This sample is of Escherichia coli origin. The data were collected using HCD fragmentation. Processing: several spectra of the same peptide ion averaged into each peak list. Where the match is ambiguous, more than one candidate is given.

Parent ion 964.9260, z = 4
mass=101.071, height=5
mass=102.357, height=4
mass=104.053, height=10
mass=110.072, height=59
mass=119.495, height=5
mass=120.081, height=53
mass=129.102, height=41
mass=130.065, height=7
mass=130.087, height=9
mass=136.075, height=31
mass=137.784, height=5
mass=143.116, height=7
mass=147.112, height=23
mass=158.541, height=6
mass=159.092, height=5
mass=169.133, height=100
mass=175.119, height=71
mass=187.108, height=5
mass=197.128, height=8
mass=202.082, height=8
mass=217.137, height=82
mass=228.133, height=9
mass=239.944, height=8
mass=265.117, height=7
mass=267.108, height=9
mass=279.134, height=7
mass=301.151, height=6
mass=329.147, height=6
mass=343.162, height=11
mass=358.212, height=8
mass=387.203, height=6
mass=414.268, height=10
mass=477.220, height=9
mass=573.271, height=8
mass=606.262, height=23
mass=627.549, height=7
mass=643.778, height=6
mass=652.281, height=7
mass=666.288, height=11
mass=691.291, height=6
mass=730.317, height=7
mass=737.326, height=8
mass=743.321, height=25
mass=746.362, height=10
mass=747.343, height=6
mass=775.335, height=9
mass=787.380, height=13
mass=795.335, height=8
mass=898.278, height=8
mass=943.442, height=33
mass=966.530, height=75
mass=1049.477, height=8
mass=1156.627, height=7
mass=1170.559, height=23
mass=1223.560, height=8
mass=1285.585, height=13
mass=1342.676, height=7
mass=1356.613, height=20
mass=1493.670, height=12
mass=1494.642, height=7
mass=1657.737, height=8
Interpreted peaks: 101.071 -> immonium Q | 104.053 -> immonium M | 110.072 -> immonium H | 120.081 -> immonium F | 169.133 -> int. PV-CO | 175.119 -> y_1 | 197.128 -> int. PV | 217.137 -> a_2 | 228.133 -> int. NL | 267.108 -> int. HE | 343.162 -> int. DNL | 358.212 -> b_3 | 477.220 -> y_4 | 606.262 -> y_5 | 743.321 -> y_6 | 747.343 -> y_13^2 | 943.442 -> y_8 | 1170.559 -> y_10 | 1223.560 -> b_11 | 1285.585 -> y_11 | 1356.613 -> y_12 | 1493.670 -> y_13
Possible sequences: {"LMLAN[Deamidated]GQHEVEFPVDQ[Deamidated]C[Carbamidomethyl]MN[Deamidated]FHADNLSLHENGMR": "70%", "LMLAN[Deamidated]GQ[Deamidated]HEVEFPVDQC[Carbamidomethyl]MN[Deamidated]FHADNLSLHENGMR": "20%"}
Protein: L-serine dehydratase 2 (sdaB, P30744)
Organism: Escherichia coli